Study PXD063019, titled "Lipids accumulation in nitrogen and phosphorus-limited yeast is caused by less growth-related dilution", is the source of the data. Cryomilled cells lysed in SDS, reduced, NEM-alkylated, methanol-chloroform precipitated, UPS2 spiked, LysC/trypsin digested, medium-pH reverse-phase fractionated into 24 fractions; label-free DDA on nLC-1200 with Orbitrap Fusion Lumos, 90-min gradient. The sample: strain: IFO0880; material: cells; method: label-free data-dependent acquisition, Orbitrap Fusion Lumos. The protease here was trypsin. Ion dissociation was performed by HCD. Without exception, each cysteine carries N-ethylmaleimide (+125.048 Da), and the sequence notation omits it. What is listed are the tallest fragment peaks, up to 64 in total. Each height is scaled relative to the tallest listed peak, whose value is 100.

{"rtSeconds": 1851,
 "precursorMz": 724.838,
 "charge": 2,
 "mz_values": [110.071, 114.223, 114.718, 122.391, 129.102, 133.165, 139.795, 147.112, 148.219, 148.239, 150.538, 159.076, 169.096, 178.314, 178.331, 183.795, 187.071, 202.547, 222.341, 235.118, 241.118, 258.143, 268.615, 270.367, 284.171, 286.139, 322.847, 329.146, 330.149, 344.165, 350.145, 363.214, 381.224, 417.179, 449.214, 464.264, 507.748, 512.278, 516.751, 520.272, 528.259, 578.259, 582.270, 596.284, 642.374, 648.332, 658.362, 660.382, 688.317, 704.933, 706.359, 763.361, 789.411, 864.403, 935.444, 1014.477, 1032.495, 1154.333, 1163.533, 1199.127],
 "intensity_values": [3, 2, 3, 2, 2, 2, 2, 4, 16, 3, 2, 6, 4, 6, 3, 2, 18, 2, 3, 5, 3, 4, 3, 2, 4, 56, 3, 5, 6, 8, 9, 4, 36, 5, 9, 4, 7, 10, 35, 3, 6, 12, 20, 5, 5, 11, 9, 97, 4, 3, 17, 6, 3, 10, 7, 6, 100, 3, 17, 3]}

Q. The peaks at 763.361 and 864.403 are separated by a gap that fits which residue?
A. Gap of 101.042 observed, consistent with residue mass 101.048 for threonine (T).

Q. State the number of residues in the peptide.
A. It contains 16 residues.

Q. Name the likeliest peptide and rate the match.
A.
- DAVMPATN(+0.98)GAGSSAAK	near certain

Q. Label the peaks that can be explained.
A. y1-H2O at 129.10, y1 at 147.11, a2 at 159.08, int PA at 169.10, b2 at 187.07, a3 at 258.14, b3 at 286.14, b4 at 417.18, y12-H2O^2 at 507.75, y12^2 at 516.75, y6 at 520.27, y13^2 at 582.27, y8 at 648.33, y9 at 763.36, y10 at 864.40, y11 at 935.44, y12-H2O at 1014.48, y12 at 1032.50, y13 at 1163.53

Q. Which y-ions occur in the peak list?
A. y1, y6, y8, y9, y10, y11, y12 and y13.

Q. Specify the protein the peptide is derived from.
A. RHTO0S05e10352g1_1 (RHTO0S_05e10352g, A0A061B072, Rhodotorula toruloides), residues 364 to 379; the same sequence is also encoded elsewhere (other genes: 1).